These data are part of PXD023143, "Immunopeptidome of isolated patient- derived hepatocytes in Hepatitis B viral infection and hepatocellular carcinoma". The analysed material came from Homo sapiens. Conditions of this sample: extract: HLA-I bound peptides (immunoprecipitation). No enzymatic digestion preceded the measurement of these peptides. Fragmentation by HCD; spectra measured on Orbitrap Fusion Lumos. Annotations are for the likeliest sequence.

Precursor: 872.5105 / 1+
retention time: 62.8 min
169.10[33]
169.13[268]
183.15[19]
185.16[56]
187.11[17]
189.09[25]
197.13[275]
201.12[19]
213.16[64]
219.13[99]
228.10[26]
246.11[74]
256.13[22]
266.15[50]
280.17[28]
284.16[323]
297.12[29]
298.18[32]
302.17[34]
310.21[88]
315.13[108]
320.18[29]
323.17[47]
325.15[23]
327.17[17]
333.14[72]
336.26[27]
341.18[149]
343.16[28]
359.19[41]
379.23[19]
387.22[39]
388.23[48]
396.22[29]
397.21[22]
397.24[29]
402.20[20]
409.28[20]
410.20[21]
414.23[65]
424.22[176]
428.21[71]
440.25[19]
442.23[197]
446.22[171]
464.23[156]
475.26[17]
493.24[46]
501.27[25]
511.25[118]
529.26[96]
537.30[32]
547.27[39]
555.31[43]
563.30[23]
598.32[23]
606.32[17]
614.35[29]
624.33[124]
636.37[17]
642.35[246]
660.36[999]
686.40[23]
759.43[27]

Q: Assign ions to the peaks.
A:
- 185.16: a2
- 201.12: y2-18
- 213.16: b2
- 219.13: y2
- 228.10: int(SGT-18)
- 246.11: int(SGT)
- 266.15: int(PVS-18)
- 284.16: int(PVS)
- 302.17: y3-18
- 310.21: b3
- 320.18: y3
- 333.14: int(SGTS)
- 341.18: int(PVSG)
- 359.19: y4-18
- 409.28: b4
- 442.23: int(PVSGT)
- 446.22: y5-18
- 464.23: y5
- 529.26: int(PVSGTS)
- 563.30: y6
- 636.37: b7-18
- 642.35: y7-18
- 660.36: y7
- 759.43: y8

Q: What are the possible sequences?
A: LVPVSGTSL - 99%

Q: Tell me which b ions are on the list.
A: b2, b3 and b4.

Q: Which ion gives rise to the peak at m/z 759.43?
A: The ion y8 accounts for m/z 759.43: the last 8 residues (VPVSGTSL), charge 1+.

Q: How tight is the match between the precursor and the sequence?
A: m/z (calc) = 872.5088; error = +2.0 ppm.